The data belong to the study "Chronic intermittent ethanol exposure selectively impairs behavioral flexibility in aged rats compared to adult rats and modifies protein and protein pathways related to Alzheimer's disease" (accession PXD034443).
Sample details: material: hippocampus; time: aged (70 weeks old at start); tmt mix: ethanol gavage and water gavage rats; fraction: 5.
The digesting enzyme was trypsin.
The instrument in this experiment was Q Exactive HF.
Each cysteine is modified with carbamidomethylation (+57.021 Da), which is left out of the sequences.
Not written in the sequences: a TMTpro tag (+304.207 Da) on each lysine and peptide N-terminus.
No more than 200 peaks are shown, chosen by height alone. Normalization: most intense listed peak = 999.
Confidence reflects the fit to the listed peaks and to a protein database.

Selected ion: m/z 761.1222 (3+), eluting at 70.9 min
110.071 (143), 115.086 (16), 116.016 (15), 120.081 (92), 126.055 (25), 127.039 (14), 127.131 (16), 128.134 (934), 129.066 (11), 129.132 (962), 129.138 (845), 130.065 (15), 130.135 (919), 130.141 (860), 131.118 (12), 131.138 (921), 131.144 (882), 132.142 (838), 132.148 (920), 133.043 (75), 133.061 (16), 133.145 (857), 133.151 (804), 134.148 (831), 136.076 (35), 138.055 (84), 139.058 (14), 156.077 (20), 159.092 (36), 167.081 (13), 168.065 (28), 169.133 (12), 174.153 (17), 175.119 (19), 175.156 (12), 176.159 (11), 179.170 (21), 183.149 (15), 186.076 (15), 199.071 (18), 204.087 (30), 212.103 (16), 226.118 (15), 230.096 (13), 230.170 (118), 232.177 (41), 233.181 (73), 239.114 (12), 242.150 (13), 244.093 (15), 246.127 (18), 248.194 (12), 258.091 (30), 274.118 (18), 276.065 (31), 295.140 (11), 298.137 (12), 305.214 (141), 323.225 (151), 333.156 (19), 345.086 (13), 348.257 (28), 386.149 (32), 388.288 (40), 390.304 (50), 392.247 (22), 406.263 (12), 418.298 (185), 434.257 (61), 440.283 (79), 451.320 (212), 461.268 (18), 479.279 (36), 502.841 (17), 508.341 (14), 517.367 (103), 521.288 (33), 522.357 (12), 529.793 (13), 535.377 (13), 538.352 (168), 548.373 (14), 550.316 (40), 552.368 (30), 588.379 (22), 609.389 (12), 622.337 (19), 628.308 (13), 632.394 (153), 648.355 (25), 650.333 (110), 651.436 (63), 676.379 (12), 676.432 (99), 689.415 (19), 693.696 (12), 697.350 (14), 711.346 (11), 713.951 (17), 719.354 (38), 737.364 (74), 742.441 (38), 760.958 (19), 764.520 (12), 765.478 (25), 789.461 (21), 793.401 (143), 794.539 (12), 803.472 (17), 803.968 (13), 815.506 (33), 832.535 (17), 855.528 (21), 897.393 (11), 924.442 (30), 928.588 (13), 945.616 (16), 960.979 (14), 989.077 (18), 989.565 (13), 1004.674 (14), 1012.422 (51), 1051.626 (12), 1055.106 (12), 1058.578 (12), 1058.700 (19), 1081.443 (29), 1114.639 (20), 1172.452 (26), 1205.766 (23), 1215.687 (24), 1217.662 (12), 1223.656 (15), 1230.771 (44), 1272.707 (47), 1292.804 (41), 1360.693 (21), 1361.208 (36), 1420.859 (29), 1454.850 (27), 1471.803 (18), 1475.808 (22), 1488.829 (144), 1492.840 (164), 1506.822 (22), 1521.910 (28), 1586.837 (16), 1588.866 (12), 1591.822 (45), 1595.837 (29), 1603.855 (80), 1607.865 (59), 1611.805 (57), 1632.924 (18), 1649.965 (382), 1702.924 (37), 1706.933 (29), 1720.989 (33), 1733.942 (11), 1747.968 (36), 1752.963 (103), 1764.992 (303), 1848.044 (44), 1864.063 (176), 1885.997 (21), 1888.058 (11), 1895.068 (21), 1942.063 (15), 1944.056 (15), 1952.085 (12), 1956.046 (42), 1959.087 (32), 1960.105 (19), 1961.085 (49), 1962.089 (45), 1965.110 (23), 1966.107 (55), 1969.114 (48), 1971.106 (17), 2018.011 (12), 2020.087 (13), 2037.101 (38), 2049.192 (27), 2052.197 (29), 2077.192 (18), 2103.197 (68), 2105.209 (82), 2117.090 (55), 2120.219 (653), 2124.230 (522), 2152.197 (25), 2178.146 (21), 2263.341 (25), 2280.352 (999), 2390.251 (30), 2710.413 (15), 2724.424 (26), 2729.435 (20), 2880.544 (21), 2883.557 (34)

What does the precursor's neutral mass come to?
That works out to 2280.345 Da: (m/z − 1.00728) × 3.

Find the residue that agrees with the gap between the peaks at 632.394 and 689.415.
The gap equals 57.021 and corresponds to glycine (G), which has a residue mass of 57.021.

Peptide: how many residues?
It has 15 residues.

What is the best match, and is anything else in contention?
LVN(deam)GATQSFIIRPQK
Assignment confidence: 99%

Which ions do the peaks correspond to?
129.132 -> tag reporter, 128.134 -> tag reporter, 131.138 -> tag reporter, 132.148 -> tag reporter, 130.135 -> tag reporter, 131.144 -> tag reporter, 130.141 -> tag reporter, 133.145 -> tag reporter, 129.138 -> tag reporter, 132.142 -> tag reporter, 134.148 -> tag reporter, 133.151 -> tag reporter, 1649.965 -> y12, 1764.992 -> y13, 451.320 -> y1, 418.298 -> b1, 1864.063 -> y14, 632.394 -> b3, 305.214 -> intact tag, 517.367 -> b2, 676.432 -> y3, 120.081 -> imm. F, 390.304 -> a1, 1292.804 -> y8, 742.441 -> b5-H2O, 1747.968 -> y13-NH3, 815.506 -> y4-NH3, 1420.859 -> y9, 1521.910 -> y10, 1205.766 -> y7, 689.415 -> b4, 1058.700 -> y6, 832.535 -> y4, 803.472 -> b12 2+, 945.616 -> y5, 127.131 -> tag reporter, 244.093 -> internal-N(deam)GA, 1223.656 -> b9, 803.968 -> b12 2+ iso1, 928.588 -> y5-NH3, 989.565 -> b7, 1058.578 -> b8-H2O

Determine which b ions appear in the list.
b1, b2, b3, b4, b7, b9 and b12.

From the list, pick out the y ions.
y1, y3, y4, y5, y6, y7, y8, y9, y10, y12, y13 and y14.

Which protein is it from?
Focal adhesion kinase 1 (Ptk2, O35346), residues 350 to 364 (not unique: other genes encoding it, 2).

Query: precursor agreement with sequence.
A theoretical m/z of 761.1223 puts the error at -0.1 ppm.